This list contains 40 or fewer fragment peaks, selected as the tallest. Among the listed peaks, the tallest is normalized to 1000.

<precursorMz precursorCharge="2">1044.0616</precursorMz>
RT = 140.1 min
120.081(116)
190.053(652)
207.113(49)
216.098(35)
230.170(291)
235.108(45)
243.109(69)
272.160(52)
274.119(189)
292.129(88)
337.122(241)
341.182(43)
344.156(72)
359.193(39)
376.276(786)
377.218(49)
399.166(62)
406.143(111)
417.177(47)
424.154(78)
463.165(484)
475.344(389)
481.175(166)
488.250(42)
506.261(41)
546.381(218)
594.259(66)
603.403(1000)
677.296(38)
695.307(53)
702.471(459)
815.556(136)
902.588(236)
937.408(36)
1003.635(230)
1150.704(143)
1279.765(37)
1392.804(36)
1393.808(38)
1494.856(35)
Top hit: (+42.01)-M(+15.99)FSGLTNQFTSLVGAVK(+229.16) [99%]
Elemental formula: C91[13C]4H152N21[15N]O28S; Calculated monoisotopic mass: 2086.0972 Da; Precursor mass error: +5.5 ppm; Protein: Synapse-associated protein of 47 kDa (Sap47, Q960T2); Organism: Drosophila melanogaster; Observed mass: 2086.109 Da; Stretches of unproven order: N7-Q8
Labelled peaks:
mz,ion
603.403,y(4)
376.276,y(1)
190.053,b(1)
463.165,b(4)-18
702.471,y(5)
475.344,y(2)
230.170,intact tag
337.122,b(2)
902.588,y(7)
1003.635,y(8)
546.381,y(3)
274.119,internal-FSG-18
481.175,b(4)
1150.704,y(9)
815.556,y(6)
120.081,imm(F)
406.143,b(3)-18
292.129,internal-FSG
424.154,b(3)
344.156,internal-TNQ
243.109,internal-NQ
594.259,b(5)
695.307,b(6)
272.160,internal-GLT
207.113,internal-FS-28
417.177,b(4)-64
235.108,internal-FS
359.193,internal-SGLT
1393.808,y(11) 13C
677.296,b(6)-18
937.408,b(8)
1392.804,y(11)
216.098,internal-TN

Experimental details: In terms of species, the sample is from Drosophila melanogaster. Conditions of this sample: run type: fraction series; strain: w1118; material: thorax (skeletal muscle), male; mixed conditions: age 1 week and 8 weeks; fraction: 15. The proteins had been digested by trypsin. Instrument: Orbitrap Fusion (fragmentation by HCD).